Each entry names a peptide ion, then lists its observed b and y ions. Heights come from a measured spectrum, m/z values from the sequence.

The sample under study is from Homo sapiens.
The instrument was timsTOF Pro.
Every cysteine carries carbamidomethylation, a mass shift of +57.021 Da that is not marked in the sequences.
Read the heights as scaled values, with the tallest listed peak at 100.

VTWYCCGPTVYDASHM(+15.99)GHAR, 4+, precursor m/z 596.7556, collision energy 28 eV
440.236;54 <y(4)>
441.704;67 <y(8)++>
499.217;71 <y(9)++>
550.266;90 <b(4)>
580.749;49 <y(10)++>
587.272;55 <y(5)>
630.283;80 <y(11)++>
680.807;64 <y(12)++>
710.297;53 <b(5)>
729.333;63 <y(13)++>
757.844;57 <y(14)++>
811.363;100 <y(7)>
837.859;87 <y(15)++>
882.400;39 <y(8)>
917.875;48 <y(16)++>
927.349;42 <b(7)>
999.406;59 <y(17)++>
1125.449;32 <b(9)>
1160.490;24 <y(10)>
1259.559;52 <y(11)>

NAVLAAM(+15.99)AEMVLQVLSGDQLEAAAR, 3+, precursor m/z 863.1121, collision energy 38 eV
317.193;48 <y(3)>
388.230;17 <y(4)>
398.240;38 <b(4)>
469.277;29 <b(5)>
509.252;6 <y(10)++>
517.273;48 <y(5)>
540.314;59 <b(6)>
565.794;94 <y(11)++>
630.357;82 <y(6)>
679.357;48 <y(13)++>
758.387;66 <b(8)>
758.416;6 <y(7)>
873.442;30 <y(8)>
930.464;100 <y(9)>
1017.496;51 <y(10)>
1018.470;95 <b(10)>
1130.580;37 <y(11)>
1229.648;13 <y(12)>
1230.622;26 <b(12)>
1357.707;17 <y(13)>
1358.681;64 <b(13)>
1457.749;13 <b(14)>
1470.791;29 <y(14)>

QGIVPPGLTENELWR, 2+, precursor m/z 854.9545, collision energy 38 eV
299.171;73 <b(3)>
398.240;100 <b(4)>
474.282;43 <y(3)>
495.293;83 <b(5)>
762.451;46 <b(8)>
947.458;28 <y(7)>
1060.542;82 <y(8)>
1117.564;61 <y(9)>
1214.616;81 <y(10)>
1311.669;93 <y(11)>
1410.738;70 <y(12)>

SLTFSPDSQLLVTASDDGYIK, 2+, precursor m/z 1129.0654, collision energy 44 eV
302.171;100 <b(3)>
536.271;41 <b(5)>
797.368;96 <y(7)>
868.405;24 <y(8)>
969.452;64 <y(9)>
1068.521;96 <y(10)>
1189.610;99 <b(11)>

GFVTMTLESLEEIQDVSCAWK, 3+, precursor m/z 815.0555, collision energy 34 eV
405.213;34 <b(4)>
497.227;100 <y(8)++>
651.292;66 <y(5)>
682.811;78 <y(11)++>
750.360;40 <y(6)>
865.387;24 <y(7)>
879.428;67 <b(8)>
993.446;15 <y(8)>

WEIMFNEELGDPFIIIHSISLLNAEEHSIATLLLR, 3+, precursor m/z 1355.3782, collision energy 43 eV
707.322;66 <b(5)>
821.365;67 <b(6)>
890.502;62 <y(16)++>
1043.011;48 <b(17)++>
1059.089;80 <y(19)++>
1115.631;41 <y(20)++>
1152.674;17 <y(10)>
1192.534;37 <b(9)>
1228.715;80 <y(22)++>
1299.669;29 <b(22)++>
1350.776;7 <y(24)++>
1352.753;32 <y(12)>
1356.691;100 <b(23)++>
1364.583;7 <b(11)>
1436.800;68 <y(26)++>
1557.864;39 <y(28)++>

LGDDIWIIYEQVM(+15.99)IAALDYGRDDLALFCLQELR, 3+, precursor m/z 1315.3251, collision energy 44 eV
700.330;57 <b(6)>
813.414;11 <b(7)>
818.419;100 <y(6)>
824.927;46 <y(13)++>
926.498;60 <b(8)>
965.487;25 <y(7)>
1078.571;42 <y(8)>
1084.544;64 <y(18)++>
1089.562;46 <b(9)>

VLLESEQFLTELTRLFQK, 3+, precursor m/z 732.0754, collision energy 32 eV
213.160;50 <b(2)>
275.171;25 <y(2)>
326.244;33 <b(3)>
422.240;25 <y(3)>
455.286;28 <b(4)>
535.324;44 <y(4)>
542.318;8 <b(5)>
568.327;17 <y(9)++>
624.869;33 <y(10)++>
671.361;15 <b(6)>
691.425;9 <y(5)>
698.403;33 <y(11)++>
762.433;22 <y(12)++>
792.473;31 <y(6)>
826.954;53 <y(13)++>
870.470;67 <y(14)++>
886.993;27 <b(15)++>
905.557;16 <y(7)>
934.991;100 <y(15)++>
946.488;32 <b(8)>
991.533;7 <y(16)++>
1034.599;8 <y(8)>
1048.075;16 <y(17)++>
1135.647;36 <y(9)>
1248.731;17 <y(10)>
1395.799;28 <y(11)>

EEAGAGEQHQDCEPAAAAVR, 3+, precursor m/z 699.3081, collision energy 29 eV
259.092;100 <b(2)>
387.151;56 <b(4)>
655.389;24 <y(7)>
819.868;84 <y(15)++>
1187.547;53 <y(11)>

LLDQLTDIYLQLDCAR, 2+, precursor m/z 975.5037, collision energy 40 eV
342.202;19 <b(3)>
406.187;33 <y(3)>
470.261;27 <b(4)>
521.214;17 <y(4)>
583.345;41 <b(5)>
634.298;100 <y(5)>
684.393;36 <b(6)>
762.356;38 <y(6)>
799.420;54 <b(7)>
875.440;33 <y(7)>
912.504;25 <b(8)>
1038.504;13 <y(8)>
1075.567;32 <b(9)>
1151.588;21 <y(9)>
1188.651;15 <b(10)>
1266.615;36 <y(10)>
1316.710;8 <b(11)>
1367.662;16 <y(11)>

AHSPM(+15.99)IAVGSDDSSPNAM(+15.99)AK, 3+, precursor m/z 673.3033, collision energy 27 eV
218.150;43 <y(2)>
324.163;47 <y(6)++>
362.676;71 <b(7)++>
412.210;100 <b(8)++>
484.237;77 <b(10)++>
540.224;31 <b(5)>
550.265;66 <y(5)>
598.248;65 <y(12)++>
642.780;36 <b(13)++>
647.318;54 <y(6)>
647.783;86 <y(13)++>
653.308;48 <b(6)>
686.296;39 <b(14)++>
724.345;46 <b(7)>
734.350;45 <y(7)>
821.382;46 <y(8)>
823.413;42 <b(8)>
880.435;45 <b(9)>
905.403;40 <y(18)++>
936.399;24 <b(19)++>
936.409;54 <y(9)>
1051.436;25 <y(10)>
1138.468;24 <y(11)>
1195.490;21 <y(12)>
1294.558;12 <y(13)>
1371.584;29 <b(14)>